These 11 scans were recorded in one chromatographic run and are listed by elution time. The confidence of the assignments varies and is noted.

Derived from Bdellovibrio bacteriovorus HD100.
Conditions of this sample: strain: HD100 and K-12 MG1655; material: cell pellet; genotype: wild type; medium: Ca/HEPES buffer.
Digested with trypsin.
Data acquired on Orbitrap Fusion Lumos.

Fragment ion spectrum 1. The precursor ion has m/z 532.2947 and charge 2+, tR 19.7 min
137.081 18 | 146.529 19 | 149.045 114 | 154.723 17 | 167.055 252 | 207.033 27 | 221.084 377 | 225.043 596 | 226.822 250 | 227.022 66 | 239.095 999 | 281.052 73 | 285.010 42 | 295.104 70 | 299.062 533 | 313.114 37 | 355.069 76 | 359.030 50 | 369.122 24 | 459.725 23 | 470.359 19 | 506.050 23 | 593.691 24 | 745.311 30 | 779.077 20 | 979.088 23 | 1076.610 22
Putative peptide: none found
Precursor neutral mass: 1062.575 Da

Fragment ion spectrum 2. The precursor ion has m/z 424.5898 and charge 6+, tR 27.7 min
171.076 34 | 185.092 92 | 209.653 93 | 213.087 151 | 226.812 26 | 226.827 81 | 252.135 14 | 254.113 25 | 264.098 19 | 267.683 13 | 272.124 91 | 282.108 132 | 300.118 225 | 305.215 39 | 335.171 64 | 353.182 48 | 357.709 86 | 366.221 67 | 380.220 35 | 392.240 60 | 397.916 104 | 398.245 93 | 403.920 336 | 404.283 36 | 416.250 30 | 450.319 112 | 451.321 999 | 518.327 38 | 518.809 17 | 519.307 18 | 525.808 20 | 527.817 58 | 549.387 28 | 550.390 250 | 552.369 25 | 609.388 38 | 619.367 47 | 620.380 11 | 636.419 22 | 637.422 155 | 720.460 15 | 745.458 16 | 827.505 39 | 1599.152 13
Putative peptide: unidentified
Precursor neutral mass: 2541.495 Da

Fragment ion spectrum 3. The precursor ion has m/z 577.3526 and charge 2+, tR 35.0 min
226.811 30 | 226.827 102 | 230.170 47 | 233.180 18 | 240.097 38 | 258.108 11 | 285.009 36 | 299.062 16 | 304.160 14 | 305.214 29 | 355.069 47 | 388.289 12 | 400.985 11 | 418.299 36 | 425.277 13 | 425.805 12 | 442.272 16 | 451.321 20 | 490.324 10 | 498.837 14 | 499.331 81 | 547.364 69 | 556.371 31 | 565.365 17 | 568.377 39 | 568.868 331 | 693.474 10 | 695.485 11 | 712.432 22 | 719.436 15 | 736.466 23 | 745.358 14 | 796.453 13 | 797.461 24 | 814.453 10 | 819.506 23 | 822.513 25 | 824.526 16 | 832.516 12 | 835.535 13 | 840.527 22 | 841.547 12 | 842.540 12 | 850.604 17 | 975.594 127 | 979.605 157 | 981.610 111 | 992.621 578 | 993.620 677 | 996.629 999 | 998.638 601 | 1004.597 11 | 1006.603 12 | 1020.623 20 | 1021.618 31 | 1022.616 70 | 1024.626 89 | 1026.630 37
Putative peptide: no reliable match
Precursor neutral mass: 1152.691 Da

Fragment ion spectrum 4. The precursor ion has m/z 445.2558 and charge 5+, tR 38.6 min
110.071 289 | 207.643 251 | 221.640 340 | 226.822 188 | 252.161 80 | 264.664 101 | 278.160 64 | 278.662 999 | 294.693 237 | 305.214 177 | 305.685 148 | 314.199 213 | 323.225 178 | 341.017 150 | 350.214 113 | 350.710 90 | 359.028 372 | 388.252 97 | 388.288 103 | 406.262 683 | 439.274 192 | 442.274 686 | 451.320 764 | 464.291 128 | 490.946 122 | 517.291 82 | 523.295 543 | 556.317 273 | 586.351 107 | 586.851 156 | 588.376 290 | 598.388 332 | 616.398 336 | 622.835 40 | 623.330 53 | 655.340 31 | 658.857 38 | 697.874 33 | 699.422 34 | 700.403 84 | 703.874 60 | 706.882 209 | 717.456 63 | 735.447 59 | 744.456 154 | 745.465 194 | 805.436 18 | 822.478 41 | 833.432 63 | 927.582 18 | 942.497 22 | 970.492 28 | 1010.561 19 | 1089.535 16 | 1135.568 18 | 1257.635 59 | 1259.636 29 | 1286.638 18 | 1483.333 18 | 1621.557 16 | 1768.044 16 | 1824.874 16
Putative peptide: unassigned
Precursor neutral mass: 2221.243 Da

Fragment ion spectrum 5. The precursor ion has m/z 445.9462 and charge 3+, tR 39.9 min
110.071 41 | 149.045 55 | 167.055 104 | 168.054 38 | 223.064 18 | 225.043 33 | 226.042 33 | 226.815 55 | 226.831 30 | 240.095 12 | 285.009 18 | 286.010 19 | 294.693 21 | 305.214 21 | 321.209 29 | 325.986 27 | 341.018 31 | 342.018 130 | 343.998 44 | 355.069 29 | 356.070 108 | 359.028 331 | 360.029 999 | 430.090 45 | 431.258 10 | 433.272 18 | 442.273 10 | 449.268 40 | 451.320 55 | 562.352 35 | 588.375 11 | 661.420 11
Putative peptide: no confident match
Precursor neutral mass: 1334.817 Da

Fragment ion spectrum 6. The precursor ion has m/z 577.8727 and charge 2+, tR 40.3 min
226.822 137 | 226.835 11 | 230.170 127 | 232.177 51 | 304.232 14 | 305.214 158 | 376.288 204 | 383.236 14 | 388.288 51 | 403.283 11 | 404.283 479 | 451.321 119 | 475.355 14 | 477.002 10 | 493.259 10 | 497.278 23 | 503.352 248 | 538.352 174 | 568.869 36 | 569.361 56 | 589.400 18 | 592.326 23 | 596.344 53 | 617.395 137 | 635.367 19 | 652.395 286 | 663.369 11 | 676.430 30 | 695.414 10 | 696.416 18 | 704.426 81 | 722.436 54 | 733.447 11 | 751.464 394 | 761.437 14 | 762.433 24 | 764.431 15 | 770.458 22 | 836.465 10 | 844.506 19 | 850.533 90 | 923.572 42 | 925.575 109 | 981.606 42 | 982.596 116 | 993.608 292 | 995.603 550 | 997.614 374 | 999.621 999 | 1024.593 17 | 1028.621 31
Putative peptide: unassigned
Precursor neutral mass: 1153.731 Da

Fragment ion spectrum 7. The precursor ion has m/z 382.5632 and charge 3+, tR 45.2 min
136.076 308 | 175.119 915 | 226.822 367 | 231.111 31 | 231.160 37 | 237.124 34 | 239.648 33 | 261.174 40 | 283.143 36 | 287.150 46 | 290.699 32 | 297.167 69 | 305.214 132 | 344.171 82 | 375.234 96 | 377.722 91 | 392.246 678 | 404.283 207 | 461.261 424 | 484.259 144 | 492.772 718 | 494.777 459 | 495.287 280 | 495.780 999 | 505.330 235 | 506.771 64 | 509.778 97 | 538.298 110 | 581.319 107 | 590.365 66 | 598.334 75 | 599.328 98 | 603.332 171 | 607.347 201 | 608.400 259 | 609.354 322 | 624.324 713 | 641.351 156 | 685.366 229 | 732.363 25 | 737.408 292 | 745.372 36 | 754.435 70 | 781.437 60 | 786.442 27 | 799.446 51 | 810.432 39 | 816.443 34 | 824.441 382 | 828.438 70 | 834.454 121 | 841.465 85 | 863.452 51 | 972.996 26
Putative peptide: unknown
Precursor neutral mass: 1144.668 Da

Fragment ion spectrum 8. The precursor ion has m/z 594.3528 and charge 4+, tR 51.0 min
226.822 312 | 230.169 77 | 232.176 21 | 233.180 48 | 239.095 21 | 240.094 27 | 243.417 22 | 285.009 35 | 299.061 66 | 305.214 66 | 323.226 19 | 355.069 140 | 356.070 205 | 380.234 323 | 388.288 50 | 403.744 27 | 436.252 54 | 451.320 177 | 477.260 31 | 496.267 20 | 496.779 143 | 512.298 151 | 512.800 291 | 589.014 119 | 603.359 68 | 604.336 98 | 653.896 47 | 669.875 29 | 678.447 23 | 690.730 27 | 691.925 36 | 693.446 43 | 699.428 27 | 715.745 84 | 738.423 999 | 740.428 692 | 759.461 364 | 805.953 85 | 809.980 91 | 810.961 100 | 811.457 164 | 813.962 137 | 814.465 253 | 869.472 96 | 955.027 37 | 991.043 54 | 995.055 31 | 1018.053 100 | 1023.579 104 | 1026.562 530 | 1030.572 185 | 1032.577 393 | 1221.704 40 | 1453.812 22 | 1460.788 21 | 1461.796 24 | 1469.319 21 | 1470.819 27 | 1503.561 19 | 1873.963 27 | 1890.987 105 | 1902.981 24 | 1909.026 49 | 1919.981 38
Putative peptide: (+304.21)-MITRADK(+304.21)EQEIK(+304.21) (toss-up)
Precursor neutral mass: 2373.382 Da
Fragment ions:
* 305.214 = intact tag
* 403.744 = b4^2
* 436.252 = b1
* 451.320 = y1
* 496.779 = b6^2
* 604.336 = b10^3
* 691.925 = y6^2
* 693.446 = y3
* 740.428 = y7-H2O^2

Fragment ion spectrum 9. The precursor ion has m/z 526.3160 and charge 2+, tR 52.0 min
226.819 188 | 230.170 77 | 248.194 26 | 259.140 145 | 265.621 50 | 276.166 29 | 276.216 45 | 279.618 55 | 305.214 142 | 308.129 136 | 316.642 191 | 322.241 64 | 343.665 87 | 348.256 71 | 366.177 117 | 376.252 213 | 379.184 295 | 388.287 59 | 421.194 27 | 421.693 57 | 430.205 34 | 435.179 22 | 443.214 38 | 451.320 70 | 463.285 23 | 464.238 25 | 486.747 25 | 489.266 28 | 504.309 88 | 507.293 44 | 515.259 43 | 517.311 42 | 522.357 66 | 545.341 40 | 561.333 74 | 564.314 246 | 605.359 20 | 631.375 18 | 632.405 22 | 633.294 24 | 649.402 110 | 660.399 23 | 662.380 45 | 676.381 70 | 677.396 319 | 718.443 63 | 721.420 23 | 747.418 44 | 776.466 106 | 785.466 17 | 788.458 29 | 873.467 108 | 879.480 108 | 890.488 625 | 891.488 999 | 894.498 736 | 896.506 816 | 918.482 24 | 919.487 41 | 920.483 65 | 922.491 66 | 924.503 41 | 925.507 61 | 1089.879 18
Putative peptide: (+304.21)-AMGLVTR (toss-up)
Precursor neutral mass: 1050.617 Da
Fragment ions:
* 259.140 = y2-NH3
* 276.166 = y2
* 305.214 = intact tag
* 348.256 = a1
* 376.252 = b1
* 507.293 = b2
* 517.311 = prec-H2O^2
* 545.341 = y5
* 564.314 = b3
* 649.402 = a4
* 676.381 = y6
* 677.396 = b4
* 776.466 = b5

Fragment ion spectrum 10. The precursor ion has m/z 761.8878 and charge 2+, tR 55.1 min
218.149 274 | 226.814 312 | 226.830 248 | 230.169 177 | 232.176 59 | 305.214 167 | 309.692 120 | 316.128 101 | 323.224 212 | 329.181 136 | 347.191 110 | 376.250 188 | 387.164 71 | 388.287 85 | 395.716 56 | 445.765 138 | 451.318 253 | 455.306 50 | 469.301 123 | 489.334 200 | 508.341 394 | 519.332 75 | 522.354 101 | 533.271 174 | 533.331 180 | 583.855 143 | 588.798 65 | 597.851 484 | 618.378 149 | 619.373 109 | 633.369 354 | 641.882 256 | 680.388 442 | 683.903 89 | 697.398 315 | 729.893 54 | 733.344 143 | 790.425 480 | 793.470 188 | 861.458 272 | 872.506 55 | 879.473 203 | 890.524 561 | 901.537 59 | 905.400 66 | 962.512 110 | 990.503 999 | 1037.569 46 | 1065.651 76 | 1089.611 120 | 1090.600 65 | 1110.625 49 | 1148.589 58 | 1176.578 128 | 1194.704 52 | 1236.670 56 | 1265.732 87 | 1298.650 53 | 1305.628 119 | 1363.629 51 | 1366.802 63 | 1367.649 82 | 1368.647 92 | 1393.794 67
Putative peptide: unassigned
Precursor neutral mass: 1521.761 Da

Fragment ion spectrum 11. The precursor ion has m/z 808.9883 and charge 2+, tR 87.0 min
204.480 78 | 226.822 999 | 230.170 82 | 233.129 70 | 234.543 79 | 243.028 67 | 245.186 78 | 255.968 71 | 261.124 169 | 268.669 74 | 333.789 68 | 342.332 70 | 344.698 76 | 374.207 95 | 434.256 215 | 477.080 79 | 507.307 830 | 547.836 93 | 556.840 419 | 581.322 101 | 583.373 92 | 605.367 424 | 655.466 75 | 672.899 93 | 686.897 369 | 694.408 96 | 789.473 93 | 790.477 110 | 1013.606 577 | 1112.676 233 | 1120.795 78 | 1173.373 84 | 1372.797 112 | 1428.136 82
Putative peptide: unassigned
Precursor neutral mass: 1615.962 Da